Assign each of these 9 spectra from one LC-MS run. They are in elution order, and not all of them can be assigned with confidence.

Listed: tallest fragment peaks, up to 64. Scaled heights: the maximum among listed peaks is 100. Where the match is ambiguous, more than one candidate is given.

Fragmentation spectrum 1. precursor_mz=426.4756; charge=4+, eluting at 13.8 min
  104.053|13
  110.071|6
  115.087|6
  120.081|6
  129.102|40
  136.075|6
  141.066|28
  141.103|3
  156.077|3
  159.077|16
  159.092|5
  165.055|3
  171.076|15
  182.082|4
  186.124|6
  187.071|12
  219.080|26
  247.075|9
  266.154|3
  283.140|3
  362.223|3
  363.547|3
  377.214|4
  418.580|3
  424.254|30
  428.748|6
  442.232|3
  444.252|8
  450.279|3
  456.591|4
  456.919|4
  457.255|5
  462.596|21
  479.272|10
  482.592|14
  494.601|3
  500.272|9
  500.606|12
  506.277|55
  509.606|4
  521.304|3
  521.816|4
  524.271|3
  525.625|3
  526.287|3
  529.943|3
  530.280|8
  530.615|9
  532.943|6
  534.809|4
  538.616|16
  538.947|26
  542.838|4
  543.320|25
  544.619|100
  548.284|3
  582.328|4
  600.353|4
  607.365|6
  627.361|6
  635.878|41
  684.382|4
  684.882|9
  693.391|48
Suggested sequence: ADMDGKKTPRGKRGW
Match confidence: confident, 99%
Backbone bonds with an ion: 9 of 14; Precursor neutral mass: 1701.873 Da
Assigned peaks:
M immonium: 104.053
a2: 159.077
W immonium: 159.092
internal-GK: 186.124
b2: 187.071
internal-DM-CO: 219.080
internal-DM: 247.075
b8³⁺: 283.140
y11³⁺: 424.254
y7²⁺: 428.748
y12³⁺: 462.596
y8²⁺: 479.272
b14³⁺: 500.272
b14³⁺ iso1: 500.606
y13³⁺: 506.277
y9-NH3²⁺: 534.809
y9²⁺: 543.320
y14³⁺: 544.619
y10²⁺: 607.365
y11-NH3²⁺: 627.361
y11²⁺: 635.878
y12-H2O²⁺: 684.382
y12-NH3²⁺: 684.882
y12²⁺: 693.391

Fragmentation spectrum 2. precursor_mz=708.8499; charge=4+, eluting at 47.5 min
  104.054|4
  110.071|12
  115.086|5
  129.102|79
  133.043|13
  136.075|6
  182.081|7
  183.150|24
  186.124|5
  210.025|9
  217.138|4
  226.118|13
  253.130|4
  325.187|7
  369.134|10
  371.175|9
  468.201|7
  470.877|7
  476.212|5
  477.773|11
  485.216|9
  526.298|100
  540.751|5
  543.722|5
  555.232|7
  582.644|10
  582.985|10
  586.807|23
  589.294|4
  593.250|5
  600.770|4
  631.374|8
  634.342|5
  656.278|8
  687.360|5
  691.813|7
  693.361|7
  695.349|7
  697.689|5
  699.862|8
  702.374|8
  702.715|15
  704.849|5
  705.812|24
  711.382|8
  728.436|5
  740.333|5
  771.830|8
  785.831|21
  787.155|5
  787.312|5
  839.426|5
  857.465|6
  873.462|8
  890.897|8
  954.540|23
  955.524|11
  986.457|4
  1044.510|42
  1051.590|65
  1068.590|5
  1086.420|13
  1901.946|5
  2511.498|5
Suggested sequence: AC[Carbamidomethyl]HVSC[Carbamidomethyl]KDGAPQVC[Carbamidomethyl]PIPPEQSKRPL selected as M+1
Match confidence: probable, 90%
Backbone bonds with an ion: 10 of 24; Precursor neutral mass: 2831.370 Da (M+1 peak)
Assigned peaks:
H immonium: 110.071
C(cam) immonium: 133.043
internal-PQ: 226.118
internal-PQV: 325.187
b3: 369.134
internal-C[Carbamidomethyl]PI: 371.175
b4: 468.201
b13³⁺: 470.877
y8²⁺: 477.773
internal-PQVC[Carbamidomethyl]: 485.216
y9²⁺: 526.298
b10²⁺: 543.722
b5: 555.232
y15³⁺: 582.644
y11²⁺: 631.374
b12²⁺: 656.278
internal-PQVC[Carbamidomethyl]PI: 695.349
y12-H2O²⁺: 702.374
b13²⁺: 705.812
y12²⁺: 711.382
y6: 728.436
b14²⁺: 785.831
y15²⁺: 873.462
b16²⁺: 890.897
y8: 954.540
y9: 1051.590

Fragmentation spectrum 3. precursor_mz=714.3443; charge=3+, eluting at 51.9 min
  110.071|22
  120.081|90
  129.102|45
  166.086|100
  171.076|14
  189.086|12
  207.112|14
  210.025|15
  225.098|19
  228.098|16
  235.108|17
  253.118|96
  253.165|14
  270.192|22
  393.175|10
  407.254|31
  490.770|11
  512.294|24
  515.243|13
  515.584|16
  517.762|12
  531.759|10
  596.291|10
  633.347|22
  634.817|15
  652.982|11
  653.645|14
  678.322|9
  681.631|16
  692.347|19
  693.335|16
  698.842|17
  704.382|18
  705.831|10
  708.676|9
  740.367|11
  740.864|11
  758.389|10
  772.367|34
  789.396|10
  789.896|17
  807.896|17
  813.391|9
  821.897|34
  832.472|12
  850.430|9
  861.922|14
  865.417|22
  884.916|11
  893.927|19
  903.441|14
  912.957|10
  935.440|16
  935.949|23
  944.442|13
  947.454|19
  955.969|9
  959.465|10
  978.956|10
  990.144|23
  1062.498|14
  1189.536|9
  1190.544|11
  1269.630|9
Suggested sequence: LRHPEAKSSFDQM[Oxidation]VSGTSF selected as M+1
Match confidence: confident, 99%
Backbone bonds with an ion: 13 of 18; Precursor neutral mass: 2140.011 Da (M+1 peak)
Assigned peaks:
H immonium: 110.071
F immonium: 120.081
y1: 166.086
internal-TS-H2O: 171.076
internal-TS: 189.086
y2-H2O: 235.108
y2: 253.118
b2-NH3: 253.165
b2: 270.192
y4-H2O: 393.175
b3: 407.254
b5: 633.347
b11²⁺: 634.817
b12²⁺: 698.842
b6: 704.382
b13²⁺: 772.367
b14-NH3²⁺: 813.391
b14²⁺: 821.897
b7: 832.472
b15²⁺: 865.417
b16-H2O²⁺: 884.916
b16²⁺: 893.927
b17-H2O²⁺: 935.440
b17-NH3²⁺: 935.949
b17²⁺: 944.442
b18-H2O²⁺: 978.956

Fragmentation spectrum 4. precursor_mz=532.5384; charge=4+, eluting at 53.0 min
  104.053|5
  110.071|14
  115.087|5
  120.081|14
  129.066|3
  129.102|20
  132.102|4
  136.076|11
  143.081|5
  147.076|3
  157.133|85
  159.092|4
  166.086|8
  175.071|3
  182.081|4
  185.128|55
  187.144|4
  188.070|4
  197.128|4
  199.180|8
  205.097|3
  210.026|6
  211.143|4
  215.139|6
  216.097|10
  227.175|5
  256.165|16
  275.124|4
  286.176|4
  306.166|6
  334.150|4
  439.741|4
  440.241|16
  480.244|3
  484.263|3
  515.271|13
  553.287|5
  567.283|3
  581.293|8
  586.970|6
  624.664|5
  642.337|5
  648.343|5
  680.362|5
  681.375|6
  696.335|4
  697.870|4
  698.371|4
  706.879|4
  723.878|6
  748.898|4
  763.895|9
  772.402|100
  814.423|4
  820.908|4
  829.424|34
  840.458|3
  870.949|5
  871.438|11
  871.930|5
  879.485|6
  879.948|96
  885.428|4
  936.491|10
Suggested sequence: IAAITNPSQRAEVERVKNM
Match confidence: probable, 90%
Backbone bonds with an ion: 7 of 18; Precursor neutral mass: 2126.124 Da
Assigned peaks:
M immonium: 104.053
internal-AA-CO: 115.087
internal-AA: 143.081
a2: 157.133
b2: 185.128
internal-IT-CO: 187.144
internal-IT-H2O: 197.128
internal-IT: 215.139
internal-TN: 216.097
b3: 256.165
internal-AIT: 286.176
y13³⁺: 515.271
y14³⁺: 553.287
y15³⁺: 586.970
y16³⁺: 624.664
y17³⁺: 648.343
y11²⁺: 680.362
y12²⁺: 723.878
y13-NH3²⁺: 763.895
y13²⁺: 772.402
y14-NH3²⁺: 820.908
y14²⁺: 829.424
y15-H2O²⁺: 870.949
y15-NH3²⁺: 871.438
y15²⁺: 879.948
y16²⁺: 936.491

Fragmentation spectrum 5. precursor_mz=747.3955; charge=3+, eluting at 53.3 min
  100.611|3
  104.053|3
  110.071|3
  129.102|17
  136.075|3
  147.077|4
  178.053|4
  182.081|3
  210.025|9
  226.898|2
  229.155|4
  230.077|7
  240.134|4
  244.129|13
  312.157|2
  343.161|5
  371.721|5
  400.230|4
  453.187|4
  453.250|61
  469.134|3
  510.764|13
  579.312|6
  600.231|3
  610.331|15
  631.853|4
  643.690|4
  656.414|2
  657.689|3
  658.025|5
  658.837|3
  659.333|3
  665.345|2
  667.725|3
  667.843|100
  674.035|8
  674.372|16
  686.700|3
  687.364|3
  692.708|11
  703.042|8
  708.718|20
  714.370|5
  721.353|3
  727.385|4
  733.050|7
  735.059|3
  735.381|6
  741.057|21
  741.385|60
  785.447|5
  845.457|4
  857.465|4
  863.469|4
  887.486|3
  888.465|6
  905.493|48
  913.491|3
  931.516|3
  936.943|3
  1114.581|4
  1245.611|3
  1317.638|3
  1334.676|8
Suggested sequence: DNILAPGPRREDPLGRGRSY selected as M+1
Match confidence: probable, 90%
Backbone bonds with an ion: 6 of 19; Precursor neutral mass: 2239.165 Da (M+1 peak)
Assigned peaks:
Y immonium: 136.075
y1: 182.081
b2: 230.077
b3: 343.161
y8²⁺: 453.250
y9²⁺: 510.764
b11²⁺: 610.331
b12-H2O²⁺: 658.837
b12-NH3²⁺: 659.333
b12²⁺: 667.843
y19³⁺: 708.718
precursor-H2O³⁺: 741.057
precursor-NH3³⁺: 741.385
y8-H2O: 887.486
y8-NH3: 888.465
y8: 905.493
b12: 1334.676

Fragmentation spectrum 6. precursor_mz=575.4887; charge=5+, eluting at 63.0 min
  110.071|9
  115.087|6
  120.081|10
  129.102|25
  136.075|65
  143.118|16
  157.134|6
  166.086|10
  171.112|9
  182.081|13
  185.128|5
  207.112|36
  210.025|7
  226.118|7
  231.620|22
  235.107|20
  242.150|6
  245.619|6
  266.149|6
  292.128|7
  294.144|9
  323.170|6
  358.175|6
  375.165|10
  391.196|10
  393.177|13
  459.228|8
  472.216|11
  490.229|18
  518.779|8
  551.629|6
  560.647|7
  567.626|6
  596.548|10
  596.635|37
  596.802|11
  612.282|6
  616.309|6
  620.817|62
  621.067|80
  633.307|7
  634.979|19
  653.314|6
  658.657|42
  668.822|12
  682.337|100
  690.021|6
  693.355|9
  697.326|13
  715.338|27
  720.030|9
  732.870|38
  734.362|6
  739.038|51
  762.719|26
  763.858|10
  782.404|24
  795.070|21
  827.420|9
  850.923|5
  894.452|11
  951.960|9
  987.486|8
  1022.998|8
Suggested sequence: YAGTPPAGLAADSHVKIC[Carbamidomethyl]QRAEGAERF selected as M+1
Match confidence: confident, 99%
Backbone bonds with an ion: 18 of 26; Precursor neutral mass: 2872.407 Da (M+1 peak)
Assigned peaks:
H immonium: 110.071
F immonium: 120.081
Y immonium: 136.075
internal-GL-CO: 143.118
internal-LA-CO: 157.134
y1: 166.086
internal-GL: 171.112
internal-LA: 185.128
a2: 207.112
y3²⁺: 226.118
b2: 235.107
internal-AGL: 242.150
internal-PPA: 266.149
b3: 292.128
internal-PPAG: 323.170
b4-H2O: 375.165
b4: 393.177
y8-H2O²⁺: 459.228
b5-H2O: 472.216
b5: 490.229
y14³⁺: 567.626
y15³⁺: 596.635
y10²⁺: 612.282
y16³⁺: 634.979
y17³⁺: 658.657
y11²⁺: 668.822
y18³⁺: 682.337
b8-H2O: 697.326
b8: 715.338
y19³⁺: 720.030
y12²⁺: 732.870
y20³⁺: 739.038
y21³⁺: 762.719
y13²⁺: 782.404
y22³⁺: 795.070
y23³⁺: 827.420
y15²⁺: 894.452
y16²⁺: 951.960
y17²⁺: 987.486
y18²⁺: 1022.998

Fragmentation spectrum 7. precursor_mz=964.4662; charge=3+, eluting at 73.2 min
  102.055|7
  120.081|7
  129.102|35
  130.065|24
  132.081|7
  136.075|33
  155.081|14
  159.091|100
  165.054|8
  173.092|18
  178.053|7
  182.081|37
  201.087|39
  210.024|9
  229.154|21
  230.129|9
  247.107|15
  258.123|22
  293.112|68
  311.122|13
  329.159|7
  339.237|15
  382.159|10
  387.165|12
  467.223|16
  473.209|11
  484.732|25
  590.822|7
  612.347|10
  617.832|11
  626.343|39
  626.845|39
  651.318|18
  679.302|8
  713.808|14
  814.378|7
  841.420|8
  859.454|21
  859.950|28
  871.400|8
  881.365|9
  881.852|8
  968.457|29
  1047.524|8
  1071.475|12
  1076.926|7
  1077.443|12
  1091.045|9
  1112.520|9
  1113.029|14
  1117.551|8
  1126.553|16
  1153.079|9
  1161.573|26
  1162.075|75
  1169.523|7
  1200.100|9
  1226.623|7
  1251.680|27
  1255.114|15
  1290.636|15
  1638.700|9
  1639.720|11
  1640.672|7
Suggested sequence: KKQAQVATGGGPGAPPGSQPDYSAAWAEY selected as M+2
Match confidence: possible, 45%
Could also be: KKQAQVATGGGPGAPPGSQ[Deamidated]PDYSAAWAEY selected as M+1 (possible, 45%)
Precursor neutral mass: 2890.377 Da (M+2 peak)
Assigned peaks under the best match:
E immonium: 102.055
b2²⁺: 129.102
Y immonium: 136.075
W immonium: 159.091
y1: 182.081
y2-H2O: 293.112
y2: 311.122
internal-AAW: 329.159
y3: 382.159
internal-WAE: 387.165
internal-PPGSQ: 467.223
b13²⁺: 590.822
b14-NH3²⁺: 617.832
b14²⁺: 626.343
b14²⁺ iso1: 626.845
b19²⁺: 859.454
b19²⁺ iso1: 859.950
b24-NH3²⁺: 1117.551
b25²⁺: 1161.573
b25²⁺ iso1: 1162.075
b14: 1251.680
y15: 1638.700

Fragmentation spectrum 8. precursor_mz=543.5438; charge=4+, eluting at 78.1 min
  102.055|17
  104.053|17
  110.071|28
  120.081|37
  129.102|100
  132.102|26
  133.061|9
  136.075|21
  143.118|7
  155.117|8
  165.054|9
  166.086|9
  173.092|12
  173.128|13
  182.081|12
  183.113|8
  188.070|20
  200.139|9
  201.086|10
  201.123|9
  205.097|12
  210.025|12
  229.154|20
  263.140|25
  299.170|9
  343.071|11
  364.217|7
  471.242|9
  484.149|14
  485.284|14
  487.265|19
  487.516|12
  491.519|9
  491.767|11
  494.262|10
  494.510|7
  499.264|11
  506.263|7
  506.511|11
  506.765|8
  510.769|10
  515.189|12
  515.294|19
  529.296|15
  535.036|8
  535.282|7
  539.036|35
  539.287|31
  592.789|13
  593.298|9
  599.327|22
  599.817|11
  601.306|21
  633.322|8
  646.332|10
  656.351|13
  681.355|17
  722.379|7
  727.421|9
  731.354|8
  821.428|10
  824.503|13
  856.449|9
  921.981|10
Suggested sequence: KAESLSDKLNDLEKKHAML selected as M+1
Match confidence: confident, 99%
Backbone bonds with an ion: 12 of 18; Precursor neutral mass: 2170.146 Da (M+1 peak)
Assigned peaks:
E immonium: 102.055
M immonium: 104.053
H immonium: 110.071
y1: 132.102
b2-NH3: 183.113
b2: 200.139
y2: 263.140
y6²⁺: 364.217
y4: 471.242
y8²⁺: 485.284
b5: 529.296
b10-NH3²⁺: 535.282
precursor-NH3⁴⁺: 539.036
precursor-NH3⁴⁺ iso1: 539.287
b11-NH3²⁺: 592.789
y5: 599.327
y10²⁺: 599.817
b11²⁺: 601.306
y11²⁺: 656.351
y18³⁺: 681.355
b13²⁺: 722.379
y6: 727.421
b7: 731.354
y14²⁺: 821.428

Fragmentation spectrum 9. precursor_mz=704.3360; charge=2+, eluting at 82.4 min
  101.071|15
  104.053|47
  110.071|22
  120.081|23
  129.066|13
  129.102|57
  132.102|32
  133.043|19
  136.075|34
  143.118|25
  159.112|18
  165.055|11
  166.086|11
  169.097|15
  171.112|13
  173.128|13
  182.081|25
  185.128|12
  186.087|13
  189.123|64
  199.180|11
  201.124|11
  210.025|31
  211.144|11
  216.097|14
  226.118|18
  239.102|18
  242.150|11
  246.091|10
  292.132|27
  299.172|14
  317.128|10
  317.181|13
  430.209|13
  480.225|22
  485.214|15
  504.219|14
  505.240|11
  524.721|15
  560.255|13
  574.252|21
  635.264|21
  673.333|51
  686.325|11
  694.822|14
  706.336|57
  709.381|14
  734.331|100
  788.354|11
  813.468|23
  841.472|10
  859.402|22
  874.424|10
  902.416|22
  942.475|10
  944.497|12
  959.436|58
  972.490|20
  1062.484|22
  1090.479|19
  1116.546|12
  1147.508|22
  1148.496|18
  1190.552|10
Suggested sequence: SMERMVPAGMGAGL selected as M+1
Match confidence: confident, 99%
Backbone bonds with an ion: 9 of 13; Precursor neutral mass: 1406.657 Da (M+1 peak)
Assigned peaks:
M immonium: 104.053
y1: 132.102
y2-H2O: 171.112
internal-GAG: 186.087
y2: 189.123
internal-PAG: 226.118
y3-H2O: 242.150
internal-GMG: 246.091
y4-H2O: 299.172
internal-AGMG: 317.128
y4: 317.181
b9²⁺: 480.225
internal-PAGMGA: 485.214
b4: 504.219
y6: 505.240
b11²⁺: 574.252
b5: 635.264
y8: 673.333
precursor-H2O²⁺: 694.822
a6: 706.336
b6: 734.331
a8: 874.424
b8: 902.416
b9: 959.436
a10: 1062.484
b10: 1090.479
b11: 1147.508

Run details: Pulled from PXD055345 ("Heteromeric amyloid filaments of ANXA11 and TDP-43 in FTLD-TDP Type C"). The origin of the sample is Homo sapiens. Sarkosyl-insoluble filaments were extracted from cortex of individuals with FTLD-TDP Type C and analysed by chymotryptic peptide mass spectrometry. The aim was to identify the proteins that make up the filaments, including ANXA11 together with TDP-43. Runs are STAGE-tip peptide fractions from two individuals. Experimental condition: material: prefrontal cortex, sarkosyl-insoluble filament extract; clinical group: FTLD-TDP type C; extract: sarkosyl-insoluble, chymotrypsin digest; fraction: 4. The enzyme used for digestion was chymotrypsin. MS/MS on Q Exactive Plus, fragmentation by HCD.